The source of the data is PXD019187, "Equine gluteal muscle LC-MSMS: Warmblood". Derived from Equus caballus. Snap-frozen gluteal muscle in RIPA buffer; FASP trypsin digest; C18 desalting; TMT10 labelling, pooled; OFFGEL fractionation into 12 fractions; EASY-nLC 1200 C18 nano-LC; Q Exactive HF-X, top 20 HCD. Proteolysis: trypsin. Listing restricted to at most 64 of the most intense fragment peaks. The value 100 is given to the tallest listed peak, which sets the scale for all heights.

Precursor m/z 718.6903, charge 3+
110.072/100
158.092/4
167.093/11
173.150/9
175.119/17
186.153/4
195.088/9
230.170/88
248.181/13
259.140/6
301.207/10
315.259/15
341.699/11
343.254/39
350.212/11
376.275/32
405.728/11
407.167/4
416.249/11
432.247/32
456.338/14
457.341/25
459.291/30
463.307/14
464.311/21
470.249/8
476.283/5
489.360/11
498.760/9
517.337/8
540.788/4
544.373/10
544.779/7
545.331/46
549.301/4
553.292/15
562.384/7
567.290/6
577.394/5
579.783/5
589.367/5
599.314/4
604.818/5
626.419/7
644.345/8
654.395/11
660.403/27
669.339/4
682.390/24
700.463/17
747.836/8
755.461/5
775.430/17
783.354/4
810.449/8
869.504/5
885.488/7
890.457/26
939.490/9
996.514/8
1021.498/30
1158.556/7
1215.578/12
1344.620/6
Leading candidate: (+229.16)-AMLHQEGHMDDALSLTR
Assignment confidence: very high, 99%
Mods: a TMT 6/10/11-plex tag on the N-terminus | Calculated mass: 2153.0560 Da | Mass error: -3.2 ppm | Matched intensity: 61%
Peak assignments:
110.072/100 = Imm-H
158.092/4 = y1-NH3
167.093/11 = internal GH-CO
173.150/9 = n/a
175.119/17 = y1
186.153/4 = n/a
195.088/9 = internal GH
230.170/88 = tag ion
248.181/13 = n/a
259.140/6 = y2-NH3
301.207/10 = b1
315.259/15 = n/a
341.699/11 = b4++
343.254/39 = n/a
350.212/11 = n/a
376.275/32 = n/a
405.728/11 = b5++
407.167/4 = n/a
416.249/11 = n/a
432.247/32 = b2
456.338/14 = n/a
457.341/25 = n/a
459.291/30 = n/a
463.307/14 = n/a
464.311/21 = n/a
470.249/8 = b6++
476.283/5 = y4
489.360/11 = n/a
498.760/9 = b7++
517.337/8 = a3
540.788/4 = n/a
544.373/10 = n/a
544.779/7 = n/a
545.331/46 = b3
549.301/4 = n/a
553.292/15 = n/a
562.384/7 = n/a
567.290/6 = b8++
577.394/5 = n/a
579.783/5 = y10++
589.367/5 = y5
599.314/4 = n/a
604.818/5 = n/a
626.419/7 = n/a
644.345/8 = n/a
654.395/11 = a4
660.403/27 = y6
669.339/4 = n/a
682.390/24 = b4
700.463/17 = n/a
747.836/8 = b11++
755.461/5 = n/a
775.430/17 = y7
783.354/4 = b12++
810.449/8 = b5
869.504/5 = n/a
885.488/7 = n/a
890.457/26 = y8
939.490/9 = b6
996.514/8 = b7
1021.498/30 = y9
1158.556/7 = y10
1215.578/12 = y11
1344.620/6 = y12